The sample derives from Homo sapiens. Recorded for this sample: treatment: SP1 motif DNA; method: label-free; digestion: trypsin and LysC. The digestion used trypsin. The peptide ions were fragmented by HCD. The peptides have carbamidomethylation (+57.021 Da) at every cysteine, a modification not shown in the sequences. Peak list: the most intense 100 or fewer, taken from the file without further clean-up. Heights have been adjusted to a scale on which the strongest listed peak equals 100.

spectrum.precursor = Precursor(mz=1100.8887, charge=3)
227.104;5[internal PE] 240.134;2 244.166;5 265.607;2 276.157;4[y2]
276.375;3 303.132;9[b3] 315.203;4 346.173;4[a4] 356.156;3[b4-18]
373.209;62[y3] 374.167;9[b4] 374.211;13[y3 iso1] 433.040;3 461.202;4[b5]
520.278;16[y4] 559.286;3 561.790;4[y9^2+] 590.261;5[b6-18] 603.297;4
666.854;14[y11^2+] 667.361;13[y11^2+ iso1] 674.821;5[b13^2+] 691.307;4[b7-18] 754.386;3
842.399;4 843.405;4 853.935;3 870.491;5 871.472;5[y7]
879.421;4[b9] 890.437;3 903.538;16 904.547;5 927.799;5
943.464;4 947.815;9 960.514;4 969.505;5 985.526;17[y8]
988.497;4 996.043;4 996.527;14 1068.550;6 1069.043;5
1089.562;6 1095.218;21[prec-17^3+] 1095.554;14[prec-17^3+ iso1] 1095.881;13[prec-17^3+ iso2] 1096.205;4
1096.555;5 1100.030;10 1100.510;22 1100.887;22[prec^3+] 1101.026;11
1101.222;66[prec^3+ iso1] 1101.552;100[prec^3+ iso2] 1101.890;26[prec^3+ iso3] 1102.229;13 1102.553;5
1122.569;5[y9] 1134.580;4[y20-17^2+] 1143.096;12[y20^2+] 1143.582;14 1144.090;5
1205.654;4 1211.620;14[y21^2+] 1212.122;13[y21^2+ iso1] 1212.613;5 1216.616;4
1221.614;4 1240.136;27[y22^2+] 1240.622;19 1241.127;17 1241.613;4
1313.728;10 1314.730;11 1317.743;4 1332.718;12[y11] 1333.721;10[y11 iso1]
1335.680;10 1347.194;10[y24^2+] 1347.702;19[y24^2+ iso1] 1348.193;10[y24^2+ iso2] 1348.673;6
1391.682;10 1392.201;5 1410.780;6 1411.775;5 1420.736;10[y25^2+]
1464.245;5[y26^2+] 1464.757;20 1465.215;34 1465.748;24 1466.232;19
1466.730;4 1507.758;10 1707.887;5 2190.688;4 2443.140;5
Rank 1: STNASFTLGHGFQFVSLSSPLHNHTLFPEK 99%
Molecular formula: C151H222N40O44
Calculated mass: 3299.6364 Da
Precursor mass error: +2.4 ppm
Cleavages seen: 15 of 29
Protein: Zinc finger protein 281 (ZNF281, Q9Y2X9)
Protein positions: 679-708
Taxon: Homo sapiens
Stretches of unproven order: S1-N3, T7-L8, G11-Q13, F14-S19, P20-L21, H24-L26, E29-K30